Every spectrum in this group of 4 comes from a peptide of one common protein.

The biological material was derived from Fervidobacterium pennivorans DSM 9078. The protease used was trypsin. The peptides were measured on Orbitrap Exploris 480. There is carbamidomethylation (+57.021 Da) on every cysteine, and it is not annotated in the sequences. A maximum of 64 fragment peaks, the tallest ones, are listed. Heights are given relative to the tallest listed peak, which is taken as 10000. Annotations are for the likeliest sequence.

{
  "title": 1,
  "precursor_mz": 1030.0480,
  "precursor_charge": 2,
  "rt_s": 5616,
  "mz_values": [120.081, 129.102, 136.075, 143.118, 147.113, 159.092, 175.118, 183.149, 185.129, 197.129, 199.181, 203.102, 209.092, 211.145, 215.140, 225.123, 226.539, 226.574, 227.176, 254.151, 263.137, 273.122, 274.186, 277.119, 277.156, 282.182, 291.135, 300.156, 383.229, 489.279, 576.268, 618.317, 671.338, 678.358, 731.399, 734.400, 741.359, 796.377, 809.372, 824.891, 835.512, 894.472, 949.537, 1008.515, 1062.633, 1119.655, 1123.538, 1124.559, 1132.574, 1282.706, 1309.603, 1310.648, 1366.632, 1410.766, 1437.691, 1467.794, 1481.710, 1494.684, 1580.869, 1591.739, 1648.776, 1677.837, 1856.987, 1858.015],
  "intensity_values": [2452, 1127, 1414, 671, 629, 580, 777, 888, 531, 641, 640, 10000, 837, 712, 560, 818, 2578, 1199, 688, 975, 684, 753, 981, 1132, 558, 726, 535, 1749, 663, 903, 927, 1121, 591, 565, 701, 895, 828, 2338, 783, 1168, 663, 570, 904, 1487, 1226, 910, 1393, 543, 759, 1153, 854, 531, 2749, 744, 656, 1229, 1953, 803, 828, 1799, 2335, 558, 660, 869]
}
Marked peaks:
y2 +PS: 203.102
y16++: 894.472
b2 +IA: 185.129
b8: 835.512
b9 +N: 949.537
b10 +L: 1062.633
b11 +G: 1119.655
b12 +Y: 1282.706
b13 +Q: 1410.766
b14 +G: 1467.794
b14++: 734.400
b15 +I: 1580.869
b17 +FE: 1856.987
b3-H2O: 254.151
F immonium: 120.081
Y immonium: 136.075
Sequence: IASVLTIHNLGYQGIFEPS [99%]

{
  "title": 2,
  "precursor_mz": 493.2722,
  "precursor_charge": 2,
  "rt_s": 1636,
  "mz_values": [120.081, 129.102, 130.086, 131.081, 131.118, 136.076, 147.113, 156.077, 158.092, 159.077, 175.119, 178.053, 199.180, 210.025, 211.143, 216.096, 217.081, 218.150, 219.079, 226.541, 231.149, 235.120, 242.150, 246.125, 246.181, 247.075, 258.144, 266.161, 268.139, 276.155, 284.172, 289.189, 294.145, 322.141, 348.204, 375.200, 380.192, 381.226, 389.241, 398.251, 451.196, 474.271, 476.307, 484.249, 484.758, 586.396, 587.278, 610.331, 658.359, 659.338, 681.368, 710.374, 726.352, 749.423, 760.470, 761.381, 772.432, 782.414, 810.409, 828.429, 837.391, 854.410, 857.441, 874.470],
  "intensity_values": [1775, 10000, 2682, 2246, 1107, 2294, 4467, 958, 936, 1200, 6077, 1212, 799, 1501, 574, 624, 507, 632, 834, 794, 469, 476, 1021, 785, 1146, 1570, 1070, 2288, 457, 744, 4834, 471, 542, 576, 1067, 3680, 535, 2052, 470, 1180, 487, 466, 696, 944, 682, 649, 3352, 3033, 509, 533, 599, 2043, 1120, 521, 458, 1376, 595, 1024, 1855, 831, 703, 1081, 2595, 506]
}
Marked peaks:
y1 +K: 147.113
y2 +E: 276.155
y3 +I: 389.241
y7: 857.441
y1-H2O: 129.102
y1-NH3: 130.086
y2-H2O: 258.144
prec-NH3++: 484.758
internal-GYT: 322.141
F immonium: 120.081
Y immonium: 136.076
Sequence: KFGYTIEK [99%]

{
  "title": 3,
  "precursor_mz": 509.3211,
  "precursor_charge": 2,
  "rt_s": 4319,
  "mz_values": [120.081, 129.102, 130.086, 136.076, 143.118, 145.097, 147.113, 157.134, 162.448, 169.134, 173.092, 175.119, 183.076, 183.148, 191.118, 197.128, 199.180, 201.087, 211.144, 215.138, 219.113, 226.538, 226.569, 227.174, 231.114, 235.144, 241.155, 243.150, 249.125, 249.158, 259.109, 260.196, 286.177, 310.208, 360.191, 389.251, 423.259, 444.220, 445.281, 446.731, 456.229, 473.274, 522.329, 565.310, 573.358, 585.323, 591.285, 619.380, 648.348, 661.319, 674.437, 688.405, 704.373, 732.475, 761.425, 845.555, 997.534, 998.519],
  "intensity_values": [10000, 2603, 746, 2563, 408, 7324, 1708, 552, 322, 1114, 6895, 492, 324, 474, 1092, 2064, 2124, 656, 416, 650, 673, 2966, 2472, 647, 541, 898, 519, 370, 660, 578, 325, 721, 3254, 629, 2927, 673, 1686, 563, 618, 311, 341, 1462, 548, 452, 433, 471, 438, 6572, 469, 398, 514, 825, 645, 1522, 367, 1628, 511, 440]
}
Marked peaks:
y1 +K: 147.113
y2 +L: 260.196
y3 +Y: 423.259
y4 +V: 522.329
y5 +P: 619.380
y6 +I: 732.475
y7 +L: 845.555
b2 +TA: 173.092
b3 +L: 286.177
y1-H2O: 129.102
y1-NH3: 130.086
a2: 145.097
internal-PV-CO: 169.134
internal-IP-CO: 183.148
internal-PV: 197.128
internal-LI-CO: 199.180
internal-IP: 211.144
internal-LI: 227.174
internal-PVY: 360.191
internal-IPVY: 473.274
Y immonium: 136.076
Sequence: TALIPVYLK [99%]

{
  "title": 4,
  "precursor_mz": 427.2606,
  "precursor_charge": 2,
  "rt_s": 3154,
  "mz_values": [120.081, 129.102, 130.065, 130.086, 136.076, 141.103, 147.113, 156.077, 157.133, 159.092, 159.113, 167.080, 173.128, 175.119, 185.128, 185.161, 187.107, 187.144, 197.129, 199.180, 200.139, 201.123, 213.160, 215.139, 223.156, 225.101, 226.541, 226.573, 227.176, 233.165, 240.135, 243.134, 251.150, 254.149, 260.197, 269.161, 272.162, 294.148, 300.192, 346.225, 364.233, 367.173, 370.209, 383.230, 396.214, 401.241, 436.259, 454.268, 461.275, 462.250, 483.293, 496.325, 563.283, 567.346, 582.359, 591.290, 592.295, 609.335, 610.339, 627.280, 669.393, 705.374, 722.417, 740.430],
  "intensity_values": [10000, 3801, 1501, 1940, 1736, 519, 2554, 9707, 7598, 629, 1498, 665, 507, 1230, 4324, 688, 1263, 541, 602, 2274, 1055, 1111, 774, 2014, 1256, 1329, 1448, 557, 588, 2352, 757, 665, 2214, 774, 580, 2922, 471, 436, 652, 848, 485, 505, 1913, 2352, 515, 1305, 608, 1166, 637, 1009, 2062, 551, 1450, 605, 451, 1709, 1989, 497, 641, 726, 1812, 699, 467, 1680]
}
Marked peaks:
y1 +H: 156.077
y2 +I: 269.161
y3 +T: 370.209
y4 +L: 483.293
y5 +V: 582.359
y6 +S: 669.393
y7 +A: 740.430
b2 +IA: 185.128
b3 +S: 272.162
y2-H2O: 251.150
y7-H2O: 722.417
b3-H2O: 254.149
b6-H2O: 567.346
a2: 157.133
internal-SVL: 300.192
internal-SVLT: 401.241
Sequence: IASVLTIH [99%]

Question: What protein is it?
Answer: Glycogen synthase (glgA, H9UAQ9).

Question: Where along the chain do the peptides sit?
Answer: KFGYTIEK (53-60), TALIPVYLK (143-151), IASVLTIH (163-170), IASVLTIHNLGYQGIFEPS (163-181).

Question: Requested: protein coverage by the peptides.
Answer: In residues: 36 of 484, or 7%.